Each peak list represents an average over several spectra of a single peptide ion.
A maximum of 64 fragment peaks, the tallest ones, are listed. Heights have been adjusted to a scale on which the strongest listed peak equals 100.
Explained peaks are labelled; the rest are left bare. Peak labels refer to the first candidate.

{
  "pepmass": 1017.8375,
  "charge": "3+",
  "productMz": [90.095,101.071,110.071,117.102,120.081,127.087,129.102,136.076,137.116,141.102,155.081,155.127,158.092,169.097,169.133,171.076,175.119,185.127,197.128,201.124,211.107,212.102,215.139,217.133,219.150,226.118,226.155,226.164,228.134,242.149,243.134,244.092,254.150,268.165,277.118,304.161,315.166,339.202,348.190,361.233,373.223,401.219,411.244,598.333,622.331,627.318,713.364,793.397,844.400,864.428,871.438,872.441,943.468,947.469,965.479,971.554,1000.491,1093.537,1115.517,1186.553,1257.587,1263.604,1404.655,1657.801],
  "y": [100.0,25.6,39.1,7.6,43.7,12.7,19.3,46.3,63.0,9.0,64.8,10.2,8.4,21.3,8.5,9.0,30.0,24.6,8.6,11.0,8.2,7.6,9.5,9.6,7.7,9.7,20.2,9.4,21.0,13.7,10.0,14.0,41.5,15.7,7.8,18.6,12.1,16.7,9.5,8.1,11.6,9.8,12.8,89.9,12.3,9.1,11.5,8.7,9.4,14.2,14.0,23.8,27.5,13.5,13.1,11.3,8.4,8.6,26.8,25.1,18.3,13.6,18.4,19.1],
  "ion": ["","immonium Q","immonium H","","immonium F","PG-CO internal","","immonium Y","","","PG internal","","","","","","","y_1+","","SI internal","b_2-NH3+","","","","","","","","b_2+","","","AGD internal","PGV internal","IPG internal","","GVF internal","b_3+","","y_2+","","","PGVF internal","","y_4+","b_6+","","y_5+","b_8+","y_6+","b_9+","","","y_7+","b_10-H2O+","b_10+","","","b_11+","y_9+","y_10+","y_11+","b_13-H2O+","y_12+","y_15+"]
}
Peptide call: VQSGIHGNATQTSIPGVFAAGDVMDHIYR[+10.0083], almost certain, 99%
From protein: Thioredoxin reductase (trxB, P0A9P4)
Species: Escherichia coli
Residues whose order the peaks leave open: V1-Q2, G4-H6, G7-N8, T12-I14, P15-V17, G21-D22, H26-I27

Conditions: The sample analysed here came from Escherichia coli. Note that fragmentation was by HCD.